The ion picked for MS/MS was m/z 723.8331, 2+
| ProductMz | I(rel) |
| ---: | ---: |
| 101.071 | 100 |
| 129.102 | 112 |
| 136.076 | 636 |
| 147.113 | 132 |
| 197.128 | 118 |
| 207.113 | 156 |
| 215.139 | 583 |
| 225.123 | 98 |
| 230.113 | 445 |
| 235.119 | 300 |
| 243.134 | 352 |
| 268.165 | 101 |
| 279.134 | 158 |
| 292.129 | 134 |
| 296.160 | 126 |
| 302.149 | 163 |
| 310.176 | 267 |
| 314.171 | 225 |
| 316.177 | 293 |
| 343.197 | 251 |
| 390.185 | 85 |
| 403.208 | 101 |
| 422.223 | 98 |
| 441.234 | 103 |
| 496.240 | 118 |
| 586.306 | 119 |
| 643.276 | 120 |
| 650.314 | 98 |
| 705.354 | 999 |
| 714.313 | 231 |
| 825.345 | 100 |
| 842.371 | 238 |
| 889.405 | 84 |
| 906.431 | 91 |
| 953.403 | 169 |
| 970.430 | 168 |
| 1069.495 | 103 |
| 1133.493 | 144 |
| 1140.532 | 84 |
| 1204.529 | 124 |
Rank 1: ELAYQQAM(ox)ADYK
Assignment confidence: very strong
Modifications: oxidation on M8 | Chemical formula: C63H95N15O22S | Calculated monoisotopic mass: 1445.6497 Da | Matched intensity: 56% | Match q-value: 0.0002 | Neutral mass: 1445.652 Da | Cleavage: one end was not made by the enzyme | Stretches of unproven order: E1-L2, A9-D10
Interpreted peaks: 101.071: imm Q, 129.102: y1-H2O, 136.076: imm Y, 147.113: y1, 215.139: a2, 225.123: b2-H2O, 243.134: b2, 292.129: internal YQ, 296.160: b3-H2O, 310.176: y2, 314.171: b3, 496.240: y4, 643.276: y5, 650.314: y6-CH4SO, 714.313: y6, 825.345: y7-NH3, 842.371: y7, 906.431: y8-CH4SO, 953.403: y8-NH3, 970.430: y8, 1069.495: y9-CH4SO, 1133.493: y9, 1140.532: y10-CH4SO, 1204.529: y10

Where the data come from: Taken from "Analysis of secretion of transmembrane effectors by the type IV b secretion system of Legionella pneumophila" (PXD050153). The sample originates from Legionella pneumophila. Digestion was done with trypsin. Instrument: Q Exactive (fragmentation by HCD).